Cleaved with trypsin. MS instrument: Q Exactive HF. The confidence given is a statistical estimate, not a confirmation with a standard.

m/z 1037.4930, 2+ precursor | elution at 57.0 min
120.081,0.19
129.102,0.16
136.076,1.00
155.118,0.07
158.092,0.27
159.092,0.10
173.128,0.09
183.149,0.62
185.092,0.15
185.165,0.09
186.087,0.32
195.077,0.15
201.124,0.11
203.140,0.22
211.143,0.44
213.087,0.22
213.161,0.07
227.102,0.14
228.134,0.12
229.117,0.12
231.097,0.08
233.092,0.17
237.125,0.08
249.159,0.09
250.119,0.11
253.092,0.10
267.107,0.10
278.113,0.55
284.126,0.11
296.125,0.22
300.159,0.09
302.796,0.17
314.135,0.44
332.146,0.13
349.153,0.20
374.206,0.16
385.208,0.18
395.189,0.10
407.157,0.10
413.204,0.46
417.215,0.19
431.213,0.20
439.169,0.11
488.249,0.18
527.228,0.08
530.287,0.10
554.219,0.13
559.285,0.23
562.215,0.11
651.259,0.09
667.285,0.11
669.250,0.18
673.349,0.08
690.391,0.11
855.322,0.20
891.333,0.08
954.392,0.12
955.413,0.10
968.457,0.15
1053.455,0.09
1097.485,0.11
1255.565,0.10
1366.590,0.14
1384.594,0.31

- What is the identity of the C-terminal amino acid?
  L/I (leucine or isoleucine).

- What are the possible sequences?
  ETTVVWDHETGEPLYNAI (confidence 99%)

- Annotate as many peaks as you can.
  136.076	imm(Y)
159.092	imm(W)
203.140	y(2)
213.087	b(2)-H2O
231.097	b(2)
284.126	internal-GEP
300.159	y(3)-NH3
314.135	b(3)-H2O
332.146	b(3)
349.153	internal-YNA
374.206	internal-PLY
413.204	b(4)-H2O
431.213	b(4)
488.249	internal-PLYN
530.287	b(5)
673.349	y(6)-NH3
690.391	y(6)
968.457	b(8)
1097.485	b(9)
1255.565	b(11)
1366.590	b(12)-H2O
1384.594	b(12)

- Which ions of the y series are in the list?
  y2 and y6.

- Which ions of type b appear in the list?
  b2, b3, b4, b5, b8, b9, b11 and b12.